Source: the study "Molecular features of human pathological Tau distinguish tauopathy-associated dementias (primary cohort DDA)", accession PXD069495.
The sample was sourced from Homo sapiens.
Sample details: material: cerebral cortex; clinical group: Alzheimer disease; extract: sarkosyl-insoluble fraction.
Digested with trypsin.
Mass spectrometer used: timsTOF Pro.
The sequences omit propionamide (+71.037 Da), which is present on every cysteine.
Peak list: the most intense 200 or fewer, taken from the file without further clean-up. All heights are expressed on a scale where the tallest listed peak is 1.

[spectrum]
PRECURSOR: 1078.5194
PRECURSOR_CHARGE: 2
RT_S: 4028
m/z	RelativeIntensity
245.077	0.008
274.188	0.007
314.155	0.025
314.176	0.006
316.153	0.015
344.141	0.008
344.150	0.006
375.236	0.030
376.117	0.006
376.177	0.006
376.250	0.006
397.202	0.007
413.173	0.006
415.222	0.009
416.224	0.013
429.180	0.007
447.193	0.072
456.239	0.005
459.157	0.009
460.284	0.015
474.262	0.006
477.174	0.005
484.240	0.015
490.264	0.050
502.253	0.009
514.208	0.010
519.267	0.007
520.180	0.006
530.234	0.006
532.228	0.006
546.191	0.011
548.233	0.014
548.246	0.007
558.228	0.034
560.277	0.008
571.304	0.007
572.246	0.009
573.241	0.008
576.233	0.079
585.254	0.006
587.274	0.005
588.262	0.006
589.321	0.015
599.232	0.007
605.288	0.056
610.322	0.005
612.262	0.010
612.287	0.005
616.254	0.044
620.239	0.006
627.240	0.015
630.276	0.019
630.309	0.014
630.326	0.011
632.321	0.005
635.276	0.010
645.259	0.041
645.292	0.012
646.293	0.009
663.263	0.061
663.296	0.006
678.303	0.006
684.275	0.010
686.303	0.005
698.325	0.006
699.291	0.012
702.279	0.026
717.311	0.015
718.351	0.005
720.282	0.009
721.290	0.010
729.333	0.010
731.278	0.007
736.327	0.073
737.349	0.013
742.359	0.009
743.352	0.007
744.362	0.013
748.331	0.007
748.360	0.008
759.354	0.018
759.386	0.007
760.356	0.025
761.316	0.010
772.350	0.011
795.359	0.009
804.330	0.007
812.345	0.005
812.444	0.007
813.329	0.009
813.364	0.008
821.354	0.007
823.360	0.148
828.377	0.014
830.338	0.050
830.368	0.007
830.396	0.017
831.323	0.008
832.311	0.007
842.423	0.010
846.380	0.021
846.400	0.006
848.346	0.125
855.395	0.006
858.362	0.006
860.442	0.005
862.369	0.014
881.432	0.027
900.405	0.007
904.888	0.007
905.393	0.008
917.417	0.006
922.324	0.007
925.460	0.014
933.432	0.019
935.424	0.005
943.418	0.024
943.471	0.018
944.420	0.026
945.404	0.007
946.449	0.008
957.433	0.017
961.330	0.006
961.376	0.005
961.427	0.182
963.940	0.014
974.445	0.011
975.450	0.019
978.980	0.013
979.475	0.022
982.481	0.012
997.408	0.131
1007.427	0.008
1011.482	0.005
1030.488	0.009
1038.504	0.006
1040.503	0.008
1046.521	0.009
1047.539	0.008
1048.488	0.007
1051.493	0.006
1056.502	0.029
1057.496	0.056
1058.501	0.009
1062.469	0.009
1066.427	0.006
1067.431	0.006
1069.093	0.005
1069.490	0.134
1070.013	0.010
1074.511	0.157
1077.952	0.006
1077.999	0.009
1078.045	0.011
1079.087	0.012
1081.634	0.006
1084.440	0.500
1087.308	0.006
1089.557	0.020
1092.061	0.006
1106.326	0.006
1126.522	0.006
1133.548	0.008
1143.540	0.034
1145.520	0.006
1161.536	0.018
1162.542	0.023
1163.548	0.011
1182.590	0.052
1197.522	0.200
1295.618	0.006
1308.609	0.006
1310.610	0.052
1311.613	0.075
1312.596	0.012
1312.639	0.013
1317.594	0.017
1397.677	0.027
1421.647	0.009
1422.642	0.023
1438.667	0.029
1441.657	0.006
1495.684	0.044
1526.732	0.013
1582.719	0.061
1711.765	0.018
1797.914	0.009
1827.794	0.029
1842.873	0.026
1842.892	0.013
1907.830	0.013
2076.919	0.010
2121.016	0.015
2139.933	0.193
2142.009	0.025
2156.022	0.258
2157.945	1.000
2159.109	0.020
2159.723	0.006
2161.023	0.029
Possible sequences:
1. AELTSQESQISTYEEELAK, probable, 90%
Mods: none
Calculated mass: 2155.0168 Da
Matched intensity: 14%
Cleavages seen: 13 of 18
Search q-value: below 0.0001
Protein: Epidermal growth factor receptor substrate 15 (EPS15, P42566)
Annotated peaks: 314.176 b3 | 397.202 b4-H2O | 415.222 b4 | 460.284 y4 | 484.240 b5-H2O | 502.253 b5 | 571.304 y5-H2O | 589.321 y5 | 630.309 b6 | 718.351 y6 | 759.354 b7 | 828.377 b8-H2O | 846.380 b8 | 881.432 y7 | 946.449 a9 | 957.433 b9-NH3 | 974.445 b9 | 982.481 y8 | 1051.493 y9-H2O | 1069.490 y9 | 1070.013 parent-NH3++ | 1182.590 y10 | 1397.677 y12 | 1421.647 b13-NH3 | 1438.667 b13 | 1526.732 y13 | 1842.873 y16 | 2156.022 parent
Likely also present: MTVDESGQLISCSMDDTVR, charge 2, m/z 1079.48; its peaks: 274.188 y2 | 375.236 y3 | 447.193 b4 | 490.264 y4 | 576.233 b5 | 605.288 y5 | 663.263 b6 | 736.327 y6 | 823.360 y7 | 848.346 b8 | 961.427 b9 | 997.408 y8 | 1074.511 b10 | 1084.440 y9 | 1197.522 y10 | 1310.610 y11 | 1495.684 y13 | 1582.719 y14 | 1711.765 y15